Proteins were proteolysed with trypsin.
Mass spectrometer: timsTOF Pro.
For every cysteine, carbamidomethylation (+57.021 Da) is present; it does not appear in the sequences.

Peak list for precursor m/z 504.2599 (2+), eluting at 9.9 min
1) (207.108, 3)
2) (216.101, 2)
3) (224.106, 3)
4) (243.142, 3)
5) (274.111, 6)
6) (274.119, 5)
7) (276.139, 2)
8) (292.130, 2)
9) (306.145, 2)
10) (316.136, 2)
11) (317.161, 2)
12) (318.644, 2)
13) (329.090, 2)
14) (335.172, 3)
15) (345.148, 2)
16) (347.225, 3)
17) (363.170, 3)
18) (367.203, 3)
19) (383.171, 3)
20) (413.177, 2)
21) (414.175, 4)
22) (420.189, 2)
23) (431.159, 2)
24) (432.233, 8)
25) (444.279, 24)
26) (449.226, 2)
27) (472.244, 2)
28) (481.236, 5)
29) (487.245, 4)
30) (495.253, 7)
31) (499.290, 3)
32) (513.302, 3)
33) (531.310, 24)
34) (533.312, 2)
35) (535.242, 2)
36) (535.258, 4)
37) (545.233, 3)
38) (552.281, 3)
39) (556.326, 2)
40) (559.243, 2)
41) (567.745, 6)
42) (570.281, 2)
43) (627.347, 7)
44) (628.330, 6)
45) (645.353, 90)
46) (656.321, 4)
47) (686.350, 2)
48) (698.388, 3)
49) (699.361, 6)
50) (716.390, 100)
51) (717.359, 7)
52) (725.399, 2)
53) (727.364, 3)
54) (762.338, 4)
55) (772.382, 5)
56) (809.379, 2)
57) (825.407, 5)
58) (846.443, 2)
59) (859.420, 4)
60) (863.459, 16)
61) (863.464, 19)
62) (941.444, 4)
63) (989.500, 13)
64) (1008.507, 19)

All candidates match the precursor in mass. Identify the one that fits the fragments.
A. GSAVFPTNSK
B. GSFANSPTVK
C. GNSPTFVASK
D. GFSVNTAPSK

(B)

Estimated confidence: 99%
Ion assignments: 716.390: y7, 645.353: y6, 444.279: y4, 531.310: y5, 863.464: y8, 432.233: y8(2+), 495.253: prec-18(2+), 627.347: y6-18, 628.330: y6-17, 699.361: y7-17, 274.119: b3-18, 762.338: b8, 347.225: y3, 513.302: y5-18, 306.145: internal SFA, 420.189: internal SFAN, 292.130: b3